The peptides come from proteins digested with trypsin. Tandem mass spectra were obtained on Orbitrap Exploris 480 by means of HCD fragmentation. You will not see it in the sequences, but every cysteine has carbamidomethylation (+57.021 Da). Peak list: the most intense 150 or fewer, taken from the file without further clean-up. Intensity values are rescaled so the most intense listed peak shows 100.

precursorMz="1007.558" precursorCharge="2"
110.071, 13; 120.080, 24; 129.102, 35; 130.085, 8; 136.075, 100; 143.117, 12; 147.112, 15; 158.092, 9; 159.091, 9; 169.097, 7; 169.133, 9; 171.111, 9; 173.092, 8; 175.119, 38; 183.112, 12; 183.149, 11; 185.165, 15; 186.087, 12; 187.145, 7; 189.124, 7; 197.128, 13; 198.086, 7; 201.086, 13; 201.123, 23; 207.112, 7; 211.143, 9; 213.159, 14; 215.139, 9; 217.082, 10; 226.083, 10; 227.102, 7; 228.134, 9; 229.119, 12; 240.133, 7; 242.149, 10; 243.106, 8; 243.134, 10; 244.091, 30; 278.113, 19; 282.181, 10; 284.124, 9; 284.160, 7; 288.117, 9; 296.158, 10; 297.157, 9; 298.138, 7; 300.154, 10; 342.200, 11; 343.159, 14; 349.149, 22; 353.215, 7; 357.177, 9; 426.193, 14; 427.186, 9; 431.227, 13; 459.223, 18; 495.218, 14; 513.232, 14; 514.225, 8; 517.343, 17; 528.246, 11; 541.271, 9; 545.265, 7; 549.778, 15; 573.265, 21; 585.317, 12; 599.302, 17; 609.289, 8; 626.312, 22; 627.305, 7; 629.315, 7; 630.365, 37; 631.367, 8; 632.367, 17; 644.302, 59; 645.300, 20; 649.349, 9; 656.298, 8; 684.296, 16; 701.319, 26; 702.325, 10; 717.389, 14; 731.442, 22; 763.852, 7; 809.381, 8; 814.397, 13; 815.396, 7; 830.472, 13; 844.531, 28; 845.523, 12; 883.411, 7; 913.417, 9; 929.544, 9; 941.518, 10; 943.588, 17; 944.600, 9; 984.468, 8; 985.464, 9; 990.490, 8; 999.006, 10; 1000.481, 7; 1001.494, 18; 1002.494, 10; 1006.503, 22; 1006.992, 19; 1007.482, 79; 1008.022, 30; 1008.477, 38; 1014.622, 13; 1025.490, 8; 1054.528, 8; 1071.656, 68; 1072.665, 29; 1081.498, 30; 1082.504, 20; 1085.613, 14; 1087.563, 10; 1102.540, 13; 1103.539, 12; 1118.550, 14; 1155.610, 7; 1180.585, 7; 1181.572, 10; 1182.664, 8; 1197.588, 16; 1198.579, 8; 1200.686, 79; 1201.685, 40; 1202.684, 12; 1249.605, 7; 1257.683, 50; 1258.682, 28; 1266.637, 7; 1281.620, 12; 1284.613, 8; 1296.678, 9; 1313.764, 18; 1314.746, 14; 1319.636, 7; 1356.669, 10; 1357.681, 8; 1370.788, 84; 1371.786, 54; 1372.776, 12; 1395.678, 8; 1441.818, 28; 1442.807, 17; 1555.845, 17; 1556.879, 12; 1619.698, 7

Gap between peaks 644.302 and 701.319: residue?
The residue matching the gap of 57.017 is glycine (G), residue mass 57.021.

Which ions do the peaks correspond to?
| m/z | ion |
|---|---|
| 175.119 | y1 |
| 517.343 | y4 |
| 632.367 | y5 |
| 731.442 | y6 |
| 844.531 | y7 |
| 943.588 | y8 |
| 1014.622 | y9 |
| 1071.656 | y10 |
| 1200.686 | y11 |
| 1313.764 | y12 |
| 1370.788 | y13 |
| 1441.818 | y14 |
| 1555.845 | y15 |
| 296.158 | b3 |
| 459.223 | b4 |
| 573.265 | b5 |
| 644.302 | b6 |
| 701.319 | b7 |
| 814.397 | b8 |
| 1000.481 | b10 |
| 158.092 | y1-NH3 |
| 1182.664 | y11-H2O |
| 207.112 | b2-H2O |
| 684.296 | b7-NH3 |
| 1266.637 | b13-NH3 |
| 197.128 | a2 |
| 431.227 | a4 |
| 545.265 | a5 |
| 143.117 | internal GL-CO |
| 171.111 | internal GL |
| 185.165 | internal VI-CO |
| 186.087 | internal NA |
| 187.145 | internal TI-CO |
| 213.159 | internal VI |
| 215.139 | internal TI |
| 217.082 | internal DT |
| 228.134 | internal GAV |
| 242.149 | internal AGL |
| 243.106 | internal NAG |
| 243.134 | internal LE |
| 278.113 | internal YN |
| 300.154 | internal GLE |
| 349.149 | internal AYN |
| 357.177 | internal GLEG |
| 136.075 | immonium Y |
| 645.300 | b6 isotope |
| 702.325 | b7 isotope |
| 815.396 | b8 isotope |
| 1072.665 | y10 isotope |
| 1201.685 | y11 isotope |
| 1202.684 | y11 2nd isotope |
| 1371.786 | y13 isotope |

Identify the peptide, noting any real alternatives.
[-17.0265]-QIAYNAGLEGAVIVDTIKR (99%)